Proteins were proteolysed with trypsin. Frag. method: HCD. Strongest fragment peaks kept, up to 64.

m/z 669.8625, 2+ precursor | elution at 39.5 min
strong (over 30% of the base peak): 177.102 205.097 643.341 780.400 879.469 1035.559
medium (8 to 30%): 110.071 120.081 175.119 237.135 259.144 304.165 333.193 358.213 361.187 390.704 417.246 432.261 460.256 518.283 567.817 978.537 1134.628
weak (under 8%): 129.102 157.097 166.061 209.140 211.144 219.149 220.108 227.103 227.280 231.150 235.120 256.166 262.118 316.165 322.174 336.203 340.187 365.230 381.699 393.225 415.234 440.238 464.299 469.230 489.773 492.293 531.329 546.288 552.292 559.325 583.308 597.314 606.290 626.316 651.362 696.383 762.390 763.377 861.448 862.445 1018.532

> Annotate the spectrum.
y1 (175.119), y3 (417.246), y4 (546.288), y5 (643.341), y6 (780.400), y6^2 (390.704), y7 (879.469), y7^2 (440.238), y8 (978.537), y8^2 (489.773), y10 (1134.628), y10^2 (567.817), b2 (205.097), b3 (304.165), b4 (361.187), b5 (460.256), b6 (559.325), b7 (696.383), b10 (1035.559), b10^2 (518.283), y5-17 (626.316), y6-18 (762.390), y6-17 (763.377), y6-18^2 (381.699), y7-17 (862.445), y9-17 (1018.532), a2 (177.102), a4 (333.193), a5 (432.261), a6 (531.329), internal VG-28 (129.102), internal VG (157.097), internal VH-28 (209.140), internal PE (227.103), internal HP (235.120), internal VH (237.135), internal VGV (256.166), internal PEL-18 (322.174), internal VVH (336.203), internal PEL (340.187), internal GVVH (393.225), internal PELE (469.230), imm(H) (110.071), imm(F) (120.081)

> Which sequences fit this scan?
GFVGVVHPELER
Est. probability: 99%

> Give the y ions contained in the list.
y1, y3, y4, y5, y6, y7, y8 and y10.

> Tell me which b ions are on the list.
b2, b3, b4, b5, b6, b7 and b10.

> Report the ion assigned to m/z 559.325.
m/z 559.325 is b6: the first 6 residues (GFVGVV), charge 1+.